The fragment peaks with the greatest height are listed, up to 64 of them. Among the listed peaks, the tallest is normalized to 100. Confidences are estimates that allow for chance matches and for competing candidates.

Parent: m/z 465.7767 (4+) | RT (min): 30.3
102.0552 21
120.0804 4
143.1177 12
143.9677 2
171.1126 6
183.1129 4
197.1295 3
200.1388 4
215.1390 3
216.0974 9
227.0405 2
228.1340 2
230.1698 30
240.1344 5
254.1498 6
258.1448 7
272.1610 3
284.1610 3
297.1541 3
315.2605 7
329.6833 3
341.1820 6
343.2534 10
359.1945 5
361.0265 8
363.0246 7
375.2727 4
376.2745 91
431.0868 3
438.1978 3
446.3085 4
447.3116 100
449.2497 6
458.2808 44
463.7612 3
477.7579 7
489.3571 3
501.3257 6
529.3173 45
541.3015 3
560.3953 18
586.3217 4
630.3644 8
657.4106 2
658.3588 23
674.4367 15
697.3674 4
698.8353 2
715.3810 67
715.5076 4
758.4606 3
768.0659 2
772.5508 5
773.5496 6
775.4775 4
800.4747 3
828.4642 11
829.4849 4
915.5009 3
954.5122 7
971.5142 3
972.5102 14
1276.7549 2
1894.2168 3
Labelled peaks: y1 +K[TMT6plex] (376.2745), y2 +A (447.3116), y3 +L (560.3953), y4 +N (674.4367), b1 +[TMT6plex]-I (343.2534), b2 +D (458.2808), b3 +A (529.3173), b4 +E (658.3588), b5 +G (715.3810), b6 +L (828.4642), b7 +S (915.5009), b8 +G (972.5102), y4-NH3 (657.4106), y5-NH3 (758.4606), b5-H2O (697.3674), b8-H2O (954.5122), a1 (315.2605), a3 (501.3257), a4 (630.3644), a6 (800.4747), int(GL-CO) (143.1177), int(GL) (171.1126), int(LT-H2O) (197.1295), int(NL-CO) (200.1388), int(LT) (215.1390), int(TN) (216.0974), int(NL) (228.1340), int(GLS-H2O) (240.1344), int(GLT-H2O) (254.1498), int(GLS) (258.1448), int(GLT) (272.1610), int(SGLT) (359.1945), immonium E (102.0552), cleaved tag (230.1698)
Candidates, best first:
1) [TMT6plex]-IDAEGLSGLTNLAK[TMT6plex], firm, 99%
PTMs: a TMT 6/10/11-plex tag on the N-terminus and a TMT 6/10/11-plex tag on K14; Chemical formula: C76[13C]8H144N18[15N]2O26; Calculated monoisotopic mass: 1859.0770 Da; Explained intensity: 84%; From protein: Decorin (DCN, P28675); Position in protein: 234-247; Organism: Gallus gallus; Residues whose order the peaks leave open: L9-T10

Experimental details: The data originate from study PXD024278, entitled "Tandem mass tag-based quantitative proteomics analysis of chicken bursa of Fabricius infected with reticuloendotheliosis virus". The sample was prepared from Gallus gallus. Sample details: strain: specific-pathogen-free chicken; material: bursa of Fabricius; fraction: 5. The digestion used trypsin. Which instrument and fragmentation? Q Exactive Plus and HCD.